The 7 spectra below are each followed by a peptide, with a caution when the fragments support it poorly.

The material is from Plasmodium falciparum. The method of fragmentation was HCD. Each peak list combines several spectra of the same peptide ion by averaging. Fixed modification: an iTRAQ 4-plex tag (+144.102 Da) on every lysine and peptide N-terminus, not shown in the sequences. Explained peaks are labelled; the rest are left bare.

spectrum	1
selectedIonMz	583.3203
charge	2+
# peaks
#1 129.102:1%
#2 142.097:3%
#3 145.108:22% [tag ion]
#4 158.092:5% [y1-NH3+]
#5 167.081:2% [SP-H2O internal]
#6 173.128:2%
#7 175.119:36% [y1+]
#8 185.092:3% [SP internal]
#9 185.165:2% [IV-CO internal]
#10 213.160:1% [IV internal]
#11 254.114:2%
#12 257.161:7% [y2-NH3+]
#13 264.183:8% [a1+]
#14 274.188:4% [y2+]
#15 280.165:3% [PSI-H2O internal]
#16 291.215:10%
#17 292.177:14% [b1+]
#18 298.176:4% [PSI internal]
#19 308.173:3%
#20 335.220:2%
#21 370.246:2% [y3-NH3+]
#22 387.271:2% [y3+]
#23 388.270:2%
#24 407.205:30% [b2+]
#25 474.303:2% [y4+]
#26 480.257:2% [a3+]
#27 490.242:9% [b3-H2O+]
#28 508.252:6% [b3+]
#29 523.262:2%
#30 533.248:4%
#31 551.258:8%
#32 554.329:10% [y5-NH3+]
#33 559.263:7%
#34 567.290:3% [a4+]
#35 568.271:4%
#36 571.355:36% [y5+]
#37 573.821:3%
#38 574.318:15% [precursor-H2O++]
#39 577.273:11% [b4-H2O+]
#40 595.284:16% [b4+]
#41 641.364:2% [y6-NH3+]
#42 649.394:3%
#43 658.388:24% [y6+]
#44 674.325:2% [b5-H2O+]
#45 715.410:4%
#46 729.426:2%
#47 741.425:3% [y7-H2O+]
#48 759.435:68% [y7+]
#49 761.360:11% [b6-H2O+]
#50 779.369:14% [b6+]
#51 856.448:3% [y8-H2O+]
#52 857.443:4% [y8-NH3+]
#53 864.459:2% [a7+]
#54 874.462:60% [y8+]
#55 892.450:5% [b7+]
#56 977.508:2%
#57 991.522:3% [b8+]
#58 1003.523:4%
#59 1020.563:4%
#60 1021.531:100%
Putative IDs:
  FDTSPSIVR (firm)
Bonds covered: 8 of 8 | Order not fixed by the main ion series: none

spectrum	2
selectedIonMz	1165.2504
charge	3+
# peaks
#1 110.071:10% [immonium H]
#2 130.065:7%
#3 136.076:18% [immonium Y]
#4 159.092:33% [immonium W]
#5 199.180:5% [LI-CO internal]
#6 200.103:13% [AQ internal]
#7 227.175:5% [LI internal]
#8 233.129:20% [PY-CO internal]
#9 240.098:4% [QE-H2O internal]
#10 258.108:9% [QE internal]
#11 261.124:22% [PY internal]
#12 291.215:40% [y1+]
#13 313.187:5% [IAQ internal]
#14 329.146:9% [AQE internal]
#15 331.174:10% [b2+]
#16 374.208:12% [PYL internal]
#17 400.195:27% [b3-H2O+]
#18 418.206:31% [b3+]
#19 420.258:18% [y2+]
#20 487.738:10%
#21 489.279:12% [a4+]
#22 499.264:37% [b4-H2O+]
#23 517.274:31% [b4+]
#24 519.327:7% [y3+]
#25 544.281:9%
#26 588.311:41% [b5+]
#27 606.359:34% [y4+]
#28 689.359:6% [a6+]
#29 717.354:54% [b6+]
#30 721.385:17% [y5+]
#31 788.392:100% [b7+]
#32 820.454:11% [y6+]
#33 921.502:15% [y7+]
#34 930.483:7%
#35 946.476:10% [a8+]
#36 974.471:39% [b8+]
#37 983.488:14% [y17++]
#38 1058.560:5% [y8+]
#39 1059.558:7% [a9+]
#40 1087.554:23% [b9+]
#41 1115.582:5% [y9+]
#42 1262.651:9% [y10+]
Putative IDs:
  DASVAEAWLIAQEPYLASGDFGHTVDSVEK (firm)
Bonds covered: 19 of 29 | Order not fixed by the main ion series: D1-A2, I10-E13, P14-D20

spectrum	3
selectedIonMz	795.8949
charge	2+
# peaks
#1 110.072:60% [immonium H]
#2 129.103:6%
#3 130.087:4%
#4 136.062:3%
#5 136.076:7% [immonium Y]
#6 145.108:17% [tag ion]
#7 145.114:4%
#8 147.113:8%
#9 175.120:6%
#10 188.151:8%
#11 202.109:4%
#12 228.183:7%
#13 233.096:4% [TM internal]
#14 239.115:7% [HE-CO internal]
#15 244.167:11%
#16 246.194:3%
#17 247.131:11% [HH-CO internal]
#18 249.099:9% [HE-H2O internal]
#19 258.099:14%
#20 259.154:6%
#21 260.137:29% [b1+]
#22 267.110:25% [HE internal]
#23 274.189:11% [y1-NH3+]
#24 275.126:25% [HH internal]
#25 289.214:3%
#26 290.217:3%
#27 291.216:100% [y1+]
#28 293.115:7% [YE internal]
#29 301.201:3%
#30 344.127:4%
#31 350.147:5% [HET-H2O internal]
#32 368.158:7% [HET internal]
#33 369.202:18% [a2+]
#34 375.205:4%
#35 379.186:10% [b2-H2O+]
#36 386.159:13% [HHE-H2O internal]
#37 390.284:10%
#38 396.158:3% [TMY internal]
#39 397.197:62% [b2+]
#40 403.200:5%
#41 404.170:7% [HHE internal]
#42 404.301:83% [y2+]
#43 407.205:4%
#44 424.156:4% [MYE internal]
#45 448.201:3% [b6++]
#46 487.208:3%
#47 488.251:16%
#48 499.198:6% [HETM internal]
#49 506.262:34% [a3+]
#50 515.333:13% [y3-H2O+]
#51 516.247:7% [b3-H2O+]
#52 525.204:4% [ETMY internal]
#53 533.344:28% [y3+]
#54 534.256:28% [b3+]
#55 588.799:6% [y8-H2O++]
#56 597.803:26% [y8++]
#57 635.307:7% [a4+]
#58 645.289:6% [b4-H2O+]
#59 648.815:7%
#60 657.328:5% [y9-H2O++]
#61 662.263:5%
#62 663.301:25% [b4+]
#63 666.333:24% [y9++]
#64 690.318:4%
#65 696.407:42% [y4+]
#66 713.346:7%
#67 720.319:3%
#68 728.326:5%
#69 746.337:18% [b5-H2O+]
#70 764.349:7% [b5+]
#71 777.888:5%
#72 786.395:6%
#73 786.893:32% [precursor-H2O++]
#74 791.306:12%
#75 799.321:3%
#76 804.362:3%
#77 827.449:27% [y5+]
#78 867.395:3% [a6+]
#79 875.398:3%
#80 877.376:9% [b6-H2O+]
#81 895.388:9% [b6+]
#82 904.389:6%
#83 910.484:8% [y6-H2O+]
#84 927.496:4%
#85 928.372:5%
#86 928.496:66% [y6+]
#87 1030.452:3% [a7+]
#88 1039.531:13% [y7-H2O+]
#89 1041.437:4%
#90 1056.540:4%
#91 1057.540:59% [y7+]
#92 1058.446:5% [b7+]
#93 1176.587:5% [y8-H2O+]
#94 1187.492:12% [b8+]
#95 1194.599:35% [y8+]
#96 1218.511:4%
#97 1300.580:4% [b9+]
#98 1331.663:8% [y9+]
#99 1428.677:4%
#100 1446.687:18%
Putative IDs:
  DHHETMYELK (firm)
Bonds covered: 9 of 9 | Order not fixed by the main ion series: none

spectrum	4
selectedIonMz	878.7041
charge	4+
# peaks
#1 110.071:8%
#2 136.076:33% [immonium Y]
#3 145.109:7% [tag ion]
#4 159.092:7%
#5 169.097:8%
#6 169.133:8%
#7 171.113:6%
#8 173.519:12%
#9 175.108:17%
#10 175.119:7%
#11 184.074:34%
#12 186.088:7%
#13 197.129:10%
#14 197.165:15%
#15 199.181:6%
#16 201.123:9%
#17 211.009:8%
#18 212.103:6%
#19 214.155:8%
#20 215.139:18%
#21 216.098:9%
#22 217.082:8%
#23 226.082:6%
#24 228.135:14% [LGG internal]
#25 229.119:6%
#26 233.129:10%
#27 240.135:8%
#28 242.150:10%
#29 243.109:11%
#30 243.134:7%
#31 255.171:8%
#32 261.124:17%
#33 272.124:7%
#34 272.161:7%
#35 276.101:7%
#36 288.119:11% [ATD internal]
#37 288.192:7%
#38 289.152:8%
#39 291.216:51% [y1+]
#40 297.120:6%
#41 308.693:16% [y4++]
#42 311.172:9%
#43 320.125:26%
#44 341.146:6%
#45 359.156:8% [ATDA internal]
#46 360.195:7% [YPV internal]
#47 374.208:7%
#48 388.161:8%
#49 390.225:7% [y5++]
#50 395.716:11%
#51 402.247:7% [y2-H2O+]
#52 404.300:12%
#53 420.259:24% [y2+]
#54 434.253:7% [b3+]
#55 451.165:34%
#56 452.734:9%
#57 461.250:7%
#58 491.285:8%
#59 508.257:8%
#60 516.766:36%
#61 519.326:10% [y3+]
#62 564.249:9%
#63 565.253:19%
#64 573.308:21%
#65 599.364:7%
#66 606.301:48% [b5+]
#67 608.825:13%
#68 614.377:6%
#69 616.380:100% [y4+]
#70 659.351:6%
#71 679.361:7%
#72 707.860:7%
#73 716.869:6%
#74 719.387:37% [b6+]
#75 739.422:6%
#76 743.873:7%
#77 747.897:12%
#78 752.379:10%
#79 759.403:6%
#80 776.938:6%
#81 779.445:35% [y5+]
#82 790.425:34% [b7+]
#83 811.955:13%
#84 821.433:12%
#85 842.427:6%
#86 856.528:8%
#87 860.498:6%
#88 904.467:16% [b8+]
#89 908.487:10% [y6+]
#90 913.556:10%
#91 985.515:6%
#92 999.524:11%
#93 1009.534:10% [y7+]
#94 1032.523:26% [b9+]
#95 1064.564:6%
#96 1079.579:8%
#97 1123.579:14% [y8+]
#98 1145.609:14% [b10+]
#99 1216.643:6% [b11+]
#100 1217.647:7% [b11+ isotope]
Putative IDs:
  AFAGDIANQLATDAVQILGGNGFNTEYPVEK (firm)
Bonds covered: 16 of 30 | Order not fixed by the main ion series: A1-A3, G4-D5, T12-F23

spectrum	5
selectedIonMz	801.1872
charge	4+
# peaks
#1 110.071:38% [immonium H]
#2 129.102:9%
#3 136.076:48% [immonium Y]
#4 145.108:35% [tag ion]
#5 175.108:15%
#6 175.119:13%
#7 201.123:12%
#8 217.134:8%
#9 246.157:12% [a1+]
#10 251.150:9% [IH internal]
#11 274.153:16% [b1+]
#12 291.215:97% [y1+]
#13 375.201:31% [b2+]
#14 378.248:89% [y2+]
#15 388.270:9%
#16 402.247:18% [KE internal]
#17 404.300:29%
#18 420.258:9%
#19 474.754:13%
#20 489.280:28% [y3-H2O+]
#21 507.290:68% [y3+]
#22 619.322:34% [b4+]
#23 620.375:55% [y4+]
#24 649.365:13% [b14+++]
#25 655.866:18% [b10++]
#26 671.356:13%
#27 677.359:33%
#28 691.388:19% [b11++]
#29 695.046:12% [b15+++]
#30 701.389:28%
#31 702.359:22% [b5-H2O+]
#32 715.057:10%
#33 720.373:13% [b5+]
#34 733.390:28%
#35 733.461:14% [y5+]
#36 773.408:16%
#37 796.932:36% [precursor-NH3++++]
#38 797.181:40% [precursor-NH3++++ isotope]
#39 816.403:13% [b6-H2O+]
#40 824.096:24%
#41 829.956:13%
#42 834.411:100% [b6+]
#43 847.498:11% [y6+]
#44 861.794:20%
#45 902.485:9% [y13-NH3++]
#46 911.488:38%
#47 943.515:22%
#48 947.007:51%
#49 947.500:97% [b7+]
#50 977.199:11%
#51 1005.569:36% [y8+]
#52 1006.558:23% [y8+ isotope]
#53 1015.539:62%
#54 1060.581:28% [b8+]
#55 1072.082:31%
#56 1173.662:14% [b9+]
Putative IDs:
  ETPFTNILIHAYKEHNGTNLIESK (firm)
Bonds covered: 19 of 23 | Order not fixed by the main ion series: P3-F4, Y12-E14, G17-T18

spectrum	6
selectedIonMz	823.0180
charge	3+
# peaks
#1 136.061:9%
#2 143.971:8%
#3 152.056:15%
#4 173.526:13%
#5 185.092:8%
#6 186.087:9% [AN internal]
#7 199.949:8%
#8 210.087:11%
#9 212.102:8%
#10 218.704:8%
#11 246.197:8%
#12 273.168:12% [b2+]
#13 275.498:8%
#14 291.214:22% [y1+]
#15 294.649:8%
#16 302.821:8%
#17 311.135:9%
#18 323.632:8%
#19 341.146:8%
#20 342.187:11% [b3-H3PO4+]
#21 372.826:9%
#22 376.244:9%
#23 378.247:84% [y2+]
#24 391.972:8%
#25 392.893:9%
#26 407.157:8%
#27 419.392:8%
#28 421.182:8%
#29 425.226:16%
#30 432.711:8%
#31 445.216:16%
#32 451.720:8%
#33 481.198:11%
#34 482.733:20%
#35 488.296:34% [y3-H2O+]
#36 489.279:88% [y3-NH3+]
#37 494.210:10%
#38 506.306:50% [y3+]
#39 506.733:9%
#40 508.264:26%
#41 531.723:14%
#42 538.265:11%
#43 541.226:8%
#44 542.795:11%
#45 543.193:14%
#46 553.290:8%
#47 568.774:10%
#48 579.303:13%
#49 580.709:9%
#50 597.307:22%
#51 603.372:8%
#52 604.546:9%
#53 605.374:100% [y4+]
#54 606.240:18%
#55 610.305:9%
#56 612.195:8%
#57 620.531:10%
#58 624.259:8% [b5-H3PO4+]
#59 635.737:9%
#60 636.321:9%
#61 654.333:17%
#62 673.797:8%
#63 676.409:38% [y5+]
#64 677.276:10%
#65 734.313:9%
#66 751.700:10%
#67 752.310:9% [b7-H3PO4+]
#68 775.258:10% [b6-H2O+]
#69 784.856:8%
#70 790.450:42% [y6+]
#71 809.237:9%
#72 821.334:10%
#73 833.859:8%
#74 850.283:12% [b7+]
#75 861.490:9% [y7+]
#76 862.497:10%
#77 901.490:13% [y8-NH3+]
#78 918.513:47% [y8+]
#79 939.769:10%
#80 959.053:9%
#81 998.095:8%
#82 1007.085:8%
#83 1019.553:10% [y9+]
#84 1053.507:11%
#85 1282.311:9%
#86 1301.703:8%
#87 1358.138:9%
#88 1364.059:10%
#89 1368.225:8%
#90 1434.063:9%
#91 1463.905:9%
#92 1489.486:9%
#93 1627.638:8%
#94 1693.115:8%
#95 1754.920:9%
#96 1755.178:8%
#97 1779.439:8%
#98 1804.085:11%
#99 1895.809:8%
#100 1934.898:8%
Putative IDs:
  GAS[Phospho]TT[Phospho]AGS[Phospho]TTGATTGANAVQSK (speculative)
  GAS[Phospho]TT[Phospho]AGST[Phospho]TGATTGANAVQSK (speculative)
  GAS[Phospho]T[Phospho]TAGS[Phospho]TTGATTGANAVQSK (speculative)
  GAS[Phospho]TT[Phospho]AGSTT[Phospho]GATTGANAVQSK (speculative)
These differ only in where the modification sits.

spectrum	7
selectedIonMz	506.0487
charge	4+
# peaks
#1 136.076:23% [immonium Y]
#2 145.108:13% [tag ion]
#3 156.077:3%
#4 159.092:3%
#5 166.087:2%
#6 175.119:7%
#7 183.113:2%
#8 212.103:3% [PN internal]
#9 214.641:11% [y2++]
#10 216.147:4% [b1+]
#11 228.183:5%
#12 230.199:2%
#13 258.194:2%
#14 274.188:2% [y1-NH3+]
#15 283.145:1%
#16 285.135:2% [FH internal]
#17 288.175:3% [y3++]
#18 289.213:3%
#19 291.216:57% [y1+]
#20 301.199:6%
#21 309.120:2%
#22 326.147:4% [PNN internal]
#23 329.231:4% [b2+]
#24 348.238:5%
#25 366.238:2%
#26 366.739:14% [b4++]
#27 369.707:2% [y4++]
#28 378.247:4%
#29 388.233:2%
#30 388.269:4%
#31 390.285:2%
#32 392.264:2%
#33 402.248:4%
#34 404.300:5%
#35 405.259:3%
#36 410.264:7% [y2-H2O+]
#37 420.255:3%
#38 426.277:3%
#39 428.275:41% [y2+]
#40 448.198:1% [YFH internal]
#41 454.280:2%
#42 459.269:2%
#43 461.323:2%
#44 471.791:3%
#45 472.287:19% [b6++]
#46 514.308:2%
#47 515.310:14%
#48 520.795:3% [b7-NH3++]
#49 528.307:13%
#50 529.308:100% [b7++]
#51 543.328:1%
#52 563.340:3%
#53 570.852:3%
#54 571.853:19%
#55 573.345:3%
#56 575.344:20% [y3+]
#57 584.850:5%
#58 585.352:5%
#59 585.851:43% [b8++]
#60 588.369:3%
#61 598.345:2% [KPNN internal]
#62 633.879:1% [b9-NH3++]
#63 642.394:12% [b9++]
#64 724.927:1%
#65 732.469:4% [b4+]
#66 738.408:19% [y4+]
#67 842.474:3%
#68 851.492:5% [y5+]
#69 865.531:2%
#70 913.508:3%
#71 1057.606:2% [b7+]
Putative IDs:
  AIMKPNNIIYFHK (firm)
Bonds covered: 10 of 12 | Order not fixed by the main ion series: M3-K4, P5-N6